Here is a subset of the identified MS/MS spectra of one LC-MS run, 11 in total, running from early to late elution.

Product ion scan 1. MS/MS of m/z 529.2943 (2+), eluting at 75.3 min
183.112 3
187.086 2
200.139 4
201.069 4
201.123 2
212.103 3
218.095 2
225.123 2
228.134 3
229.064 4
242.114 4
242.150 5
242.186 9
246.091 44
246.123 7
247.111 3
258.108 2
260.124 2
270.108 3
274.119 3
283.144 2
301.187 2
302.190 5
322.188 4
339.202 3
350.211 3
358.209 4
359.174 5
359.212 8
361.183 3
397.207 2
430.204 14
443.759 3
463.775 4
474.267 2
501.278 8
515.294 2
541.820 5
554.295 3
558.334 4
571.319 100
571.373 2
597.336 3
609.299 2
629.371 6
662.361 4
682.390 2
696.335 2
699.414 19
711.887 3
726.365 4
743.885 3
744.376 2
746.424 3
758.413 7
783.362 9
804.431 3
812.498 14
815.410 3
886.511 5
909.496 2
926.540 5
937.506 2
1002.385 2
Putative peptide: MNLKPLADR, 99%
Chemical formula: C45H80N14O13S | Share of listed intensity explained: 57% | Protein match: Co-chaperonin GroES (groES, Q8KF03) | Neutral mass: 1056.574 Da
Ions assigned: internal NL-CO at 200.139 | a2 at 218.095 | internal NL at 228.134 | b2-NH3 at 229.064 | internal LK at 242.186 | b2 at 246.091 | y6²⁺ at 350.211 | b3 at 359.174 | y3 at 361.183 | internal PLAD at 397.207 | y8²⁺ at 463.775 | y4 at 474.267 | y5-NH3 at 554.295 | y5 at 571.319 | y6-NH3 at 682.390 | y6 at 699.414 | y7 at 812.498 | y8 at 926.540

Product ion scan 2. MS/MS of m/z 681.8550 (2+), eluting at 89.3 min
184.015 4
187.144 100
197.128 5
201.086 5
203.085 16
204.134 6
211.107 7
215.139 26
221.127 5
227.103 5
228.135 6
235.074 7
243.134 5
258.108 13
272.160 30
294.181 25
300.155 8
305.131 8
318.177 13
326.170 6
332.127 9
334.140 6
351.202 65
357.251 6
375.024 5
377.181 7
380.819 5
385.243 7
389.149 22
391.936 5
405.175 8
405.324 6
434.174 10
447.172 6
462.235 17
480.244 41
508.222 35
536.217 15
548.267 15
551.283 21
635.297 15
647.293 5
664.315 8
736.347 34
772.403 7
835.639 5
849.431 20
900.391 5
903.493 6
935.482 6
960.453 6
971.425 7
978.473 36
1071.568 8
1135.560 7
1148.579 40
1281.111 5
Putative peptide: TIGIEITSTENGK, 90%
Chemical formula: C57H99N15O23 | Share of listed intensity explained: 45% | Protein match: Phenylalanine--tRNA ligase beta subunit (pheT, Q8KEF9) | Neutral mass: 1361.695 Da
Ions assigned: a2 at 187.144 | b2-H2O at 197.128 | y2 at 204.134 | b2 at 215.139 | internal IE at 243.134 | b3 at 272.160 | internal GIE at 300.155 | y3 at 318.177 | a4 at 357.251 | b4 at 385.243 | y5 at 548.267 | y6 at 635.297 | y7 at 736.347 | y8 at 849.431 | y9-H2O at 960.453 | y9 at 978.473 | y11 at 1148.579

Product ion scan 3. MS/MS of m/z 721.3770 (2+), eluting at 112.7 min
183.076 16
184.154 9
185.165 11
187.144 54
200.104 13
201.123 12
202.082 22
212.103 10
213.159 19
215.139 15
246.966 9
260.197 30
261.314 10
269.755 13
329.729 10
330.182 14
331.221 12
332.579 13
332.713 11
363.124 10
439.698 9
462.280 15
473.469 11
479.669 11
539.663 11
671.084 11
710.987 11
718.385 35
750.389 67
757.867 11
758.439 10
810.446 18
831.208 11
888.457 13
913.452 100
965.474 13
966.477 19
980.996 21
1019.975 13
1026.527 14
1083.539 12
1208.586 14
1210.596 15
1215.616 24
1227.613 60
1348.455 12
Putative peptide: TISNLYGTGVFNR, 90%
Chemical formula: C64H100N18O20 | Share of listed intensity explained: 35% | Protein match: PNPLA domain-containing protein (CT1556, Q8KC70) | Neutral mass: 1440.739 Da
Ions assigned: a2 at 187.144 | b2 at 215.139 | y7 at 750.389 | y8 at 913.452 | y9 at 1026.527 | y11 at 1227.613

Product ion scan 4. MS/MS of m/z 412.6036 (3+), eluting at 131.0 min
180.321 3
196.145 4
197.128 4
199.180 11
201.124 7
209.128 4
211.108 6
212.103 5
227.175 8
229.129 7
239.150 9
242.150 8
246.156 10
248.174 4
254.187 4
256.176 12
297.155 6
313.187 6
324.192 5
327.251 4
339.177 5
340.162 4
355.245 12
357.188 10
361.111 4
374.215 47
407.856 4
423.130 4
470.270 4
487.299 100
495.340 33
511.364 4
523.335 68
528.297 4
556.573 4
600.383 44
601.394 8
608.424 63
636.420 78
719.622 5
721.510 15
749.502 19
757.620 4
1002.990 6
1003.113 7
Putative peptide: VRVPALILQAR, 99%
Chemical formula: C56H102N18O13 | Share of listed intensity explained: 84% | Protein match: Lysophospholipase L2, putative (CT2271, Q8KA96) | Neutral mass: 1234.789 Da
Ions assigned: internal VP at 197.128 | internal LI-CO at 199.180 | internal LI at 227.175 | y2-NH3 at 229.129 | b2-NH3 at 239.150 | internal LQ at 242.150 | y2 at 246.156 | b2 at 256.176 | internal LQA at 313.187 | a3 at 327.251 | b3 at 355.245 | y3-NH3 at 357.188 | y3 at 374.215 | y4-NH3 at 470.270 | y4 at 487.299 | a5 at 495.340 | b5 at 523.335 | y5 at 600.383 | a6 at 608.424 | b6 at 636.420 | a7 at 721.510 | b7 at 749.502

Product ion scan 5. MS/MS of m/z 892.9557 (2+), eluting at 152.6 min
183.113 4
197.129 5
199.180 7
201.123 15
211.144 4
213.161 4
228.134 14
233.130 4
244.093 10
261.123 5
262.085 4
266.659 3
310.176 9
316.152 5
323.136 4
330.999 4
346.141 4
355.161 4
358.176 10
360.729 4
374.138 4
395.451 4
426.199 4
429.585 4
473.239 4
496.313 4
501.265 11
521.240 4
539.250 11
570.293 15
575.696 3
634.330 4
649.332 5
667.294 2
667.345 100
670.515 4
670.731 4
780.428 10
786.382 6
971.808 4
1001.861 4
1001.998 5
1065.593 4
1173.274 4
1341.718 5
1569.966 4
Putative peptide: SLDQFETAILPPYYK, 99%
Chemical formula: C85H125N17O25 | Share of listed intensity explained: 59% | Protein match: Maltokinase (treS, Q8KAR7) | Neutral mass: 1783.897 Da
Ions assigned: b2-H2O at 183.113 | b2 at 201.123 | internal LP at 211.144 | internal PY-CO at 233.130 | internal DQ at 244.093 | internal PY at 261.123 | y2 at 310.176 | b3 at 316.152 | internal PPY at 358.176 | b4-H2O at 426.199 | y3 at 473.239 | internal PPYY at 521.240 | y4 at 570.293 | y5 at 667.345 | y6 at 780.428 | y9 at 1065.593 | y11 at 1341.718

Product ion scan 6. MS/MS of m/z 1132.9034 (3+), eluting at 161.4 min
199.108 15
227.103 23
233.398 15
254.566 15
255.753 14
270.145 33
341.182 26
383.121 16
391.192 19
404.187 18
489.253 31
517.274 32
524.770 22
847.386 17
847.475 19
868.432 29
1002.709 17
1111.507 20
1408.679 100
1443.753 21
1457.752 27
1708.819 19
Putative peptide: TPAAPDPEVVALASEQLGLEPTVQDVHDINDR, 90%
Chemical formula: C146H234N40O53 | Share of listed intensity explained: 54% | Protein match: Oxaloacetate decarboxylase, alpha subunit (oadA, Q8KE56) | Neutral mass: 3395.688 Da
Ions assigned: b2 at 199.108 | internal PE at 227.103 | b3 at 270.145 | b4 at 341.182 | y3 at 404.187 | y4 at 517.274 | y7 at 868.432 | y9 at 1111.507 | y12 at 1408.679

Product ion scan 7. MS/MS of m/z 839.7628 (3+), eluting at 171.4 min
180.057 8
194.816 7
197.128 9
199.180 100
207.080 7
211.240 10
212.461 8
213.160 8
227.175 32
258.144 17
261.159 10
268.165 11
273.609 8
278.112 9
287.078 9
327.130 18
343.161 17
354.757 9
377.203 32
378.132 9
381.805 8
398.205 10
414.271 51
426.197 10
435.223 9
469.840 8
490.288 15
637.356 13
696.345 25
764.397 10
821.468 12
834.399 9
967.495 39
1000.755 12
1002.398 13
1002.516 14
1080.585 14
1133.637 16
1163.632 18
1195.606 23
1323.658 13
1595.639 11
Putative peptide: IIYNDDSLKEYVDQALFITEK, 90%
Chemical formula: C115H177N25O38 | Share of listed intensity explained: 37% | Protein match: Carbamoyl-phosphate synthase, large subunit (carB2, Q8KC34) | Neutral mass: 2516.267 Da
Ions assigned: a2 at 199.180 | b2 at 227.175 | y2-H2O at 258.144 | internal VDQ at 343.161 | y3 at 377.203 | y4 at 490.288 | y5 at 637.356 | y7 at 821.468 | y10 at 1163.632
Likely interfering peptide: GLWQDIGTLPNFYR, charge 2, m/z 840.43; its peaks: y5 at 696.345 | y8 at 967.495 | y9 at 1080.585 | b11 at 1195.606

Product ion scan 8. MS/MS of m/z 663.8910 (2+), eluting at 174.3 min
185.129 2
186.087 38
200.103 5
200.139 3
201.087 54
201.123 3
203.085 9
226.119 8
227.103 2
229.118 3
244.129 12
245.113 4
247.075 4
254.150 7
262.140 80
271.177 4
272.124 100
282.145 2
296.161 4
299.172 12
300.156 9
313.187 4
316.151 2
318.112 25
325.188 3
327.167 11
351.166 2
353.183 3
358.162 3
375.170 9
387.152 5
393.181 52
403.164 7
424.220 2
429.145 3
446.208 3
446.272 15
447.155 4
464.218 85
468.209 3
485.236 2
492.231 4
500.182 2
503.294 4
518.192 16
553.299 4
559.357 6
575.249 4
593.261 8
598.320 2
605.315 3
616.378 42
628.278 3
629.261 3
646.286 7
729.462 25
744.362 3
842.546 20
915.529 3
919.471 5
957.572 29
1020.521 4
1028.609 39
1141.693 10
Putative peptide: ANIADLLGIGTRL, 99%
Chemical formula: C58H103N17O18 | Share of listed intensity explained: 31% | Protein match: DUF4438 domain-containing protein (CT1979, Q8KB19) | Neutral mass: 1325.767 Da
Ions assigned: b2 at 186.087 | a3 at 271.177 | b3-NH3 at 282.145 | b3 at 299.172 | internal IAD at 300.156 | b4-NH3 at 353.183 | y4 at 446.272 | b5-NH3 at 468.209 | b5 at 485.236 | y5 at 559.357 | b6 at 598.320 | y6 at 616.378 | y7 at 729.462 | y8 at 842.546 | y9 at 957.572 | y10 at 1028.609 | y11 at 1141.693

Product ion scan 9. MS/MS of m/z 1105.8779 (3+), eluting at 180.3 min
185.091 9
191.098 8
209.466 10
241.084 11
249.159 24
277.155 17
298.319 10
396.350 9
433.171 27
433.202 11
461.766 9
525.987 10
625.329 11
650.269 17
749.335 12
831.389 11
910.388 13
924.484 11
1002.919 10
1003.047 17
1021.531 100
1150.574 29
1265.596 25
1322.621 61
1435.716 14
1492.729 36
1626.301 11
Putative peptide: YIEEDVPYGDLTTTLLGIGDEPGEITFTTR, 90%
Chemical formula: C148H227N33O53 | Share of listed intensity explained: 72% | Protein match: Putative pyrophosphorylase ModD (modD, Q8KF78) | Neutral mass: 3314.612 Da
Ions assigned: a2 at 249.159 | b2 at 277.155 | internal PYGD at 433.171 | y5 at 625.329 | b5 at 650.269 | b6 at 749.335 | y8 at 924.484 | y9 at 1021.531 | y10 at 1150.574 | y11 at 1265.596 | y12 at 1322.621 | y13 at 1435.716 | y14 at 1492.729

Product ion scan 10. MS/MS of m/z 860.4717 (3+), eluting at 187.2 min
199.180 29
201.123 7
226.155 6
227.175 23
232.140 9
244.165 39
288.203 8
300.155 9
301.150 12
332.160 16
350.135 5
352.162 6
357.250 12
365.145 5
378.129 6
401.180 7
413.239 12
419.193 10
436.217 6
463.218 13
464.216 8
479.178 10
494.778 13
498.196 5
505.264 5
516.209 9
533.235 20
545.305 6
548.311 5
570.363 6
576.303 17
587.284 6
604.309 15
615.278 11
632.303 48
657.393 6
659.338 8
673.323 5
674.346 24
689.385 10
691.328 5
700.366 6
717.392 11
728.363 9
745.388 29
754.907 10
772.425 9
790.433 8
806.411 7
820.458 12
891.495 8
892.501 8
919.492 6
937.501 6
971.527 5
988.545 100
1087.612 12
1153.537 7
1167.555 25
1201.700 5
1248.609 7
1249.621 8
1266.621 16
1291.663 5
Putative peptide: ILYDALTFDDVLLVPAYSNVLPK, 99%
Chemical formula: C123H191N25O35 | Share of listed intensity explained: 70% | Protein match: Inosine-5'-monophosphate dehydrogenase (guaB, Q8KCW4) | Neutral mass: 2578.393 Da
Ions assigned: a2 at 199.180 | y2-H2O at 226.155 | b2 at 227.175 | y2 at 244.165 | internal DAL at 300.155 | internal SNV at 301.150 | internal PAY at 332.160 | internal YDA at 350.135 | y3 at 357.250 | internal YSN at 365.145 | internal FDD at 378.129 | internal PAYS at 419.193 | internal LYDA at 463.218 | internal YSNV at 464.216 | internal TFDD at 479.178 | y9²⁺ at 494.778 | b4 at 505.264 | internal PAYSN at 533.235 | a5 at 548.311 | y5 at 570.363 | b5 at 576.303 | internal PAYSNV at 632.303 | y6 at 657.393 | b6 at 689.385 | b7-H2O at 772.425 | b7 at 790.433 | y7 at 820.458 | y8 at 891.495 | y8 13C at 892.501 | b8-H2O at 919.492 | b8 at 937.501 | y9-NH3 at 971.527 | y9 at 988.545 | y10 at 1087.612 | b10 at 1167.555 | b11-H2O at 1248.609 | b11-H2O 13C at 1249.621 | b11 at 1266.621

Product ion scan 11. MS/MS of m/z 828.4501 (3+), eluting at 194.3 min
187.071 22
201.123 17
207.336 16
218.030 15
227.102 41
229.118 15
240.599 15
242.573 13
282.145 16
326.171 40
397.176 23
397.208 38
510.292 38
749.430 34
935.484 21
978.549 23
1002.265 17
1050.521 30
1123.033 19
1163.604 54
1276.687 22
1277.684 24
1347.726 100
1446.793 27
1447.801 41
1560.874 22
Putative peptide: EGLDLPEVALVAILDADKEGFLR, 90%
Chemical formula: C112H183N27O36 | Share of listed intensity explained: 81% | Protein match: UvrABC system protein B (uvrB, Q8KC79) | Neutral mass: 2482.328 Da
Ions assigned: b2 at 187.071 | internal LD-CO at 201.123 | internal PE at 227.102 | internal LD at 229.118 | b3-H2O at 282.145 | internal DLP at 326.171 | b4-H2O at 397.176 | internal PEVA at 397.208 | internal PEVAL at 510.292 | y6 at 749.430 | y18²⁺ at 978.549 | y9 at 1050.521 | y10 at 1163.604 | y11 at 1276.687 | y11 13C at 1277.684 | y12 at 1347.726 | y13 at 1446.793 | y13 13C at 1447.801

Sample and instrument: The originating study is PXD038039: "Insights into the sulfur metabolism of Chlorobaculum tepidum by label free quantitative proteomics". Sample: Chlorobaculum tepidum TLS. Lysis in S-TRAP buffer, TCEP/IAA, S-TRAP digestion, C18 desalting; nanoLC (C18, 45 min gradient for globules, 180 min for cells) on Orbitrap Fusion Lumos, DDA, HCD. The sample: material: whole cell lysate; time: 40 hours post incubation. Digestion was done with trypsin. Fragmentation | HCD.